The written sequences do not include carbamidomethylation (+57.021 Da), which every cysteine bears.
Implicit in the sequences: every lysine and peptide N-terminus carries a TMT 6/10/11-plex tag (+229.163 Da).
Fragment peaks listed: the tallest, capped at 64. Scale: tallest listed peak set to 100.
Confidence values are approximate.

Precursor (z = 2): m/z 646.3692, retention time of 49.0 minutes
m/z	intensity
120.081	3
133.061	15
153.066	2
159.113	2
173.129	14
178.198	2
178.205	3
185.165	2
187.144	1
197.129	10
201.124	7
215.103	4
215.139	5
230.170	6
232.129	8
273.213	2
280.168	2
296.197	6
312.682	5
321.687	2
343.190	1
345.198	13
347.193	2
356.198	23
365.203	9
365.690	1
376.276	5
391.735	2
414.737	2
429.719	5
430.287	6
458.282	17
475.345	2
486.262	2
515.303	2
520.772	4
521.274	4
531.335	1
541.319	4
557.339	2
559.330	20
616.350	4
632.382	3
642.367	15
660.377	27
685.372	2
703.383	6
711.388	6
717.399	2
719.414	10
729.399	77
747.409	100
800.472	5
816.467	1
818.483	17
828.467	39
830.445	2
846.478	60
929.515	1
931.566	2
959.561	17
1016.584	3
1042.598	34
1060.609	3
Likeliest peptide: DITTSVLTVN
P(correct): 99%
Modifications: only the fixed ones; Elemental formula: C53[13C]4H99N12[15N]O20; Theoretical neutral mass: 1290.7234 Da; Error: +0.4 ppm; Source protein: Glycine N-methyltransferase (Gnmt, Q9QXF8); Protein positions: 202-211; Species: Mus musculus; Specificity: one end was not made by the enzyme; Stretches of unproven order: none
Ions assigned:
120.081	3	unknown
133.061	15	y1+
153.066	2	unknown
159.113	2	unknown
173.129	14	internal-TV-CO
178.198	2	unknown
178.205	3	unknown
185.165	2	unknown
187.144	1	internal-IT-CO
197.129	10	internal-IT-H2O
201.124	7	internal-TV
215.103	4	y2-NH3+
215.139	5	internal-IT
230.170	6	whole tag
232.129	8	y2+
273.213	2	unknown
280.168	2	unknown
296.197	6	unknown
312.682	5	unknown
321.687	2	unknown
343.190	1	unknown
345.198	13	b1+
347.193	2	unknown
356.198	23	unknown
365.203	9	unknown
365.690	1	unknown
376.276	5	unknown
391.735	2	unknown
414.737	2	unknown
429.719	5	unknown
430.287	6	a2+
458.282	17	b2+
475.345	2	unknown
486.262	2	unknown
515.303	2	unknown
520.772	4	unknown
521.274	4	unknown
531.335	1	a3+
541.319	4	b3-H2O+
557.339	2	unknown
559.330	20	b3+
616.350	4	unknown
632.382	3	a4+
642.367	15	b4-H2O+
660.377	27	b4+
685.372	2	unknown
703.383	6	unknown
711.388	6	unknown
717.399	2	unknown
719.414	10	a5+
729.399	77	b5-H2O+
747.409	100	b5+
800.472	5	unknown
816.467	1	unknown
818.483	17	a6+
828.467	39	b6-H2O+
830.445	2	unknown
846.478	60	b6+
929.515	1	unknown
931.566	2	a7+
959.561	17	b7+
1016.584	3	unknown
1042.598	34	b8-H2O+
1060.609	3	b8+

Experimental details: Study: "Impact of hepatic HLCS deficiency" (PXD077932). The analysed material came from Mus musculus. Sample details: run type: fraction series; material: liver; genotype: Hlcs floxed; time: 24 h fasted; tmt mix: eGFP-injected control and iCre-injected Hlcs liver knockout; fraction: 2. Proteins were cut into peptides with trypsin. Tandem mass spectra were obtained on Orbitrap Fusion Lumos by means of HCD fragmentation.